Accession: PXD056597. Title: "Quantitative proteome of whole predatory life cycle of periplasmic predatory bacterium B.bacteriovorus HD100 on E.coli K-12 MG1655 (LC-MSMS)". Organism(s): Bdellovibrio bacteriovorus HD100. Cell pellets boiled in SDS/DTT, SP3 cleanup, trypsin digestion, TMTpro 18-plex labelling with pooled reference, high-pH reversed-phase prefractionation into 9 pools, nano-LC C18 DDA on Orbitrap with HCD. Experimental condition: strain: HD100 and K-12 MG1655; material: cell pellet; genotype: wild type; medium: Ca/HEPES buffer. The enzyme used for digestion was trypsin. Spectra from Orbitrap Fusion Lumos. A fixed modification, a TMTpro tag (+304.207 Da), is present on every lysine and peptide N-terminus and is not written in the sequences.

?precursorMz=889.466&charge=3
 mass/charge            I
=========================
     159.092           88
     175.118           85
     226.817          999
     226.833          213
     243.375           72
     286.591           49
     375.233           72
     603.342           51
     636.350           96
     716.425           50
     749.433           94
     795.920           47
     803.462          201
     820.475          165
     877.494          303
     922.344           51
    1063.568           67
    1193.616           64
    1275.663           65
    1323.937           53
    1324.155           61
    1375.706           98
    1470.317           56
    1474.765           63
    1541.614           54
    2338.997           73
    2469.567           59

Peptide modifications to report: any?
None to report.

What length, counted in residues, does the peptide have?
It has 21 residues.

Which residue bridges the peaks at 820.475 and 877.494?
They sit 57.019 apart, and that matches glycine (G) (residue mass 57.021).

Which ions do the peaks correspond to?
175.118 y1+; 375.233 y3+; 603.342 y5+; 716.425 y6+; 803.462 y7+; 1375.706 y12+; 1474.765 y13+; 636.350 b3+; 749.433 b4+; 820.475 b5+; 877.494 b6+; 1063.568 b7+; 159.092 Imm-W

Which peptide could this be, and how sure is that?
TETLAGWEVTNDEISLLDTVR (confident)